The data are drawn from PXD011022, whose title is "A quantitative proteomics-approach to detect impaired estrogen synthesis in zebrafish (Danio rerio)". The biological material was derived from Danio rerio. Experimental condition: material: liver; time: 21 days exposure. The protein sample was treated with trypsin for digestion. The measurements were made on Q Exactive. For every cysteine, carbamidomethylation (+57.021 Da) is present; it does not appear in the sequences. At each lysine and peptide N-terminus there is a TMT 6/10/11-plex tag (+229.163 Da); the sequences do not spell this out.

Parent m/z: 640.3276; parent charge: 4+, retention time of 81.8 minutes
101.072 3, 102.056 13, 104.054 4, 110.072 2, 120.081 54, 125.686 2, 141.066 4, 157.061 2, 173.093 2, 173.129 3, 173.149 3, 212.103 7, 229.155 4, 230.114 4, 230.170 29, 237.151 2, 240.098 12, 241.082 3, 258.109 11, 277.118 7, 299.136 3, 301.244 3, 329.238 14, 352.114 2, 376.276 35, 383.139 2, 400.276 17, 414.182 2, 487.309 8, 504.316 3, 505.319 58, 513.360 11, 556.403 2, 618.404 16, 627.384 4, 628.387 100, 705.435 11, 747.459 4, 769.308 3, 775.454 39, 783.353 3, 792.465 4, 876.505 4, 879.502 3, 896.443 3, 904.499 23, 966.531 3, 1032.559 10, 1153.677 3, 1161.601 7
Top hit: VALDFEQEMGTAASSSSLEK (secure)
Formula: C104[13C]8H182N24[15N]2O39S
Monoisotopic mass: 2557.2987 Da
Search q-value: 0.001
Neutral mass: 2557.281 Da
Assigned peaks: 101.072 -> Q immonium | 102.056 -> E immonium | 104.054 -> M immonium | 120.081 -> F immonium | 173.093 -> int TA | 212.103 -> int GTA-18 | 230.114 -> int GTA | 230.170 -> intact tag | 240.098 -> int EQ-18 | 258.109 -> int EQ | 277.118 -> int FE | 301.244 -> a1 | 329.238 -> b1 | 376.276 -> y1 | 400.276 -> b2 | 487.309 -> y2-18 | 505.319 -> y2 | 513.360 -> b3 | 618.404 -> y3 | 628.387 -> b4 | 705.435 -> y4 | 747.459 -> a5 | 775.454 -> b5 | 792.465 -> y5 | 876.505 -> a6 | 879.502 -> y6 | 904.499 -> b6 | 966.531 -> y7 | 1032.559 -> b7 | 1161.601 -> b8